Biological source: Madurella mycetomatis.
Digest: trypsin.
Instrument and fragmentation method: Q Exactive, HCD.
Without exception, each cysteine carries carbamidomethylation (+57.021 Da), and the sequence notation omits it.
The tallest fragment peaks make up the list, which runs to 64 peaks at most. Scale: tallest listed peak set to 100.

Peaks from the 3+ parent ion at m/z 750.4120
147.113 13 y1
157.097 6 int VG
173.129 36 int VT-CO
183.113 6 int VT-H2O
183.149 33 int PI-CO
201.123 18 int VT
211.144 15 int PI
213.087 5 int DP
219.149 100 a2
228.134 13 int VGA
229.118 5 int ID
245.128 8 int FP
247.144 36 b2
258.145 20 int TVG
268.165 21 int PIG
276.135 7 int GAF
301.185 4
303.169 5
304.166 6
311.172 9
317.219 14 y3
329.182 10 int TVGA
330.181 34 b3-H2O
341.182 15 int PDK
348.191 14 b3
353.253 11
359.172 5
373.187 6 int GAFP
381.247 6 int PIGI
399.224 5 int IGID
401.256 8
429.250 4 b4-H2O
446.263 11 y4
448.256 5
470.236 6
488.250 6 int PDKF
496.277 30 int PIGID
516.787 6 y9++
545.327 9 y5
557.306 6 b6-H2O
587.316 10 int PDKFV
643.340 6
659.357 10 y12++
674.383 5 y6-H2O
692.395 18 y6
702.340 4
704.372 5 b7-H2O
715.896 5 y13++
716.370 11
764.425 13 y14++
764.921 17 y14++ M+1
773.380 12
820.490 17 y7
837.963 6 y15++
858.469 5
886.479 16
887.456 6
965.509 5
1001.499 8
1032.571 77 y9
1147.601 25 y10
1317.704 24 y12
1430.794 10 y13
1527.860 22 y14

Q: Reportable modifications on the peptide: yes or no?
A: No, nothing to report.

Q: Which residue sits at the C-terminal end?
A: K (lysine).

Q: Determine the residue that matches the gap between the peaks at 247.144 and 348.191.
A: Delta = 101.047; match: threonine (T) (residue mass 101.048).

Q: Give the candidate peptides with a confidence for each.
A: FVTVGAFPIGIDPDKFVEGLK
Certainty: almost certain, 99%
Other contenders: n/a

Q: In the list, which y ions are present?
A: y1, y3, y4, y5, y6, y7, y9, y10, y12, y13, y14 and y15.

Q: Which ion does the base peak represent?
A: The signal at m/z 219.149 is annotated a2: the first 2 residues (FV), charge 1+, minus CO.